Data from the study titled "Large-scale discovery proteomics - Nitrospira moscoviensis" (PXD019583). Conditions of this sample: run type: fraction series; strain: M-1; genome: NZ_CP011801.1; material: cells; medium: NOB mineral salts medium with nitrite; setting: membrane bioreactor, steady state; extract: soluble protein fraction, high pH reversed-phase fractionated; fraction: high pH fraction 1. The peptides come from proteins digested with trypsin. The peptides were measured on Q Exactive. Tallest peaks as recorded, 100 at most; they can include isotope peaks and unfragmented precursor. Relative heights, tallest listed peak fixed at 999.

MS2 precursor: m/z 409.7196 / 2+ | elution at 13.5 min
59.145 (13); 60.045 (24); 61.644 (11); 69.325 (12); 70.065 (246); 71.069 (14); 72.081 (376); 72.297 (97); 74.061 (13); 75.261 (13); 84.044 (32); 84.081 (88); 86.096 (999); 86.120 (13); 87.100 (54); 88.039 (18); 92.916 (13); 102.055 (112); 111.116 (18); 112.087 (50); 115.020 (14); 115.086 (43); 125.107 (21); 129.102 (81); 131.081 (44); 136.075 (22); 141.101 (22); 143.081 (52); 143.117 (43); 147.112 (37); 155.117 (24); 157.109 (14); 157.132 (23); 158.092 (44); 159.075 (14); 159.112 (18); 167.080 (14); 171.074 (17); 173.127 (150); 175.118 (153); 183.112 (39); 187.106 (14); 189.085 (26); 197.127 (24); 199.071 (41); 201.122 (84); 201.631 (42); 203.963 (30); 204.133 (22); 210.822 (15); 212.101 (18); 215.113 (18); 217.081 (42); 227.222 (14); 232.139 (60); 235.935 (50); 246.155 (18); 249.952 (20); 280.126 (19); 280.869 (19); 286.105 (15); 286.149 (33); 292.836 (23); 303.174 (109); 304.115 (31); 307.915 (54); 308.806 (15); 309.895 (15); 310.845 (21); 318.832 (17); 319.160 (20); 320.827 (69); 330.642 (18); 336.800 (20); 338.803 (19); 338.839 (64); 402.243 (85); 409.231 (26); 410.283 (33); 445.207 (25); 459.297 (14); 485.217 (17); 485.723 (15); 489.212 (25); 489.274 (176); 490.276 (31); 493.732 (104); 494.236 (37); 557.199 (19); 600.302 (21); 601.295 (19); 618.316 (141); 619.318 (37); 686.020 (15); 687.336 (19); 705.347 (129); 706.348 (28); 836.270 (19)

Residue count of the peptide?
It has 8 residues.

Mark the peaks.
175.118  y1
232.139  y2
303.174  y3
402.243  y4
489.274  y5
618.316  y6
705.347  y7
201.122  b2
157.109  y1-H2O
158.092  y1-NH3
215.113  y2-NH3
286.149  y3-NH3
600.302  y6-H2O
601.295  y6-NH3
687.336  y7-H2O
183.112  b2-H2O
173.127  a2
159.112  int(SV-CO)
187.106  int(SV)
189.085  int(SE-CO)
199.071  int(SE-H2O)
217.081  int(SE)
60.045  imm S
72.081  imm V
84.044  imm E-H2O
86.096  imm L/I
102.055  imm E
112.087  imm R-NH3
87.100  imm L/I isotope
490.276  y5 isotope
619.318  y6 isotope
706.348  y7 isotope

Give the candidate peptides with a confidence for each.
LSESVAGR [confident]

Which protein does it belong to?
Trehalose synthase (treT, A0A0K2GH21), residues 23 to 30.

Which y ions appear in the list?
y1, y2, y3, y4, y5, y6 and y7.

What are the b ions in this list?
b2.